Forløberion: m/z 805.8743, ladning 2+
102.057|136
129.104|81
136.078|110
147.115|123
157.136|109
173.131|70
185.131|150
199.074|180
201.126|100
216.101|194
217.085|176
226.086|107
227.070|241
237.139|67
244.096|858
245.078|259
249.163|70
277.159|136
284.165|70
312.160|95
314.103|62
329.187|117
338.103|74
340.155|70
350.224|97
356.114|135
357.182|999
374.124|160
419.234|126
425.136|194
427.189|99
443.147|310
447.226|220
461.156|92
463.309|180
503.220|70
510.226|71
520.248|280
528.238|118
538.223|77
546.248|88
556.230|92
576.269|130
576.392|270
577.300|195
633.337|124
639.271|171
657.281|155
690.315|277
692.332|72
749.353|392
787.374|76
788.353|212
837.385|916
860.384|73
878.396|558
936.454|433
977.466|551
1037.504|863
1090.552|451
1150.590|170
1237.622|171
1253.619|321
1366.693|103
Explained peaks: 147.115 is y(1) +K | 447.226 is y(4) +GNE | 576.269 is y(5) +E | 690.315 is y(6) +N | 837.385 is y(7) +F | 936.454 is y(8) +V | 1037.504 is y(9) +T | 1150.590 is y(10) +L | 1237.622 is y(11) +S | 245.078 is b(2) +ED | 374.124 is b(3) +E | 461.156 is b(4) +S | 129.104 is y(1)-H2O | 227.070 is b(2)-H2O | 356.114 is b(3)-H2O | 443.147 is b(4)-H2O | 556.230 is b(5)-H2O | 657.281 is b(6)-H2O | 102.057 is a(1) | 217.085 is a(2)
Best candidate: EDESLTVFNEGNEK 0.99
Modifications: none
Formula: C67H103N17O29
Theoretical neutral mass: 1609.7108 Da
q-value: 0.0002
Protein: ABC transporter ATP-binding protein (BTBSAS_160006, A0A1D2L2S1)
Species: Brochothrix thermosphacta
Probably co-isolated: NEIYLVEGDSAGGSAK [z=2] - 244.096 is b(2) | 357.182 is b(3) | 419.234 is y(5) | 520.248 is b(4) | 577.300 is y(7) | 633.337 is b(5) | 692.332 is y(8) | 749.353 is y(9) | 878.396 is y(10) | 977.466 is y(11) | 1090.552 is y(12) | 1253.619 is y(13)

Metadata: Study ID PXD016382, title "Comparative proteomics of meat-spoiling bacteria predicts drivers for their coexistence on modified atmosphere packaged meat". The sample: material: bacterial cells; medium: meat simulation medium; time: exponential growth phase. Proteins were subjected to digestion with trypsin. Instrument and fragmentation method: Q Exactive HF-X, HCD.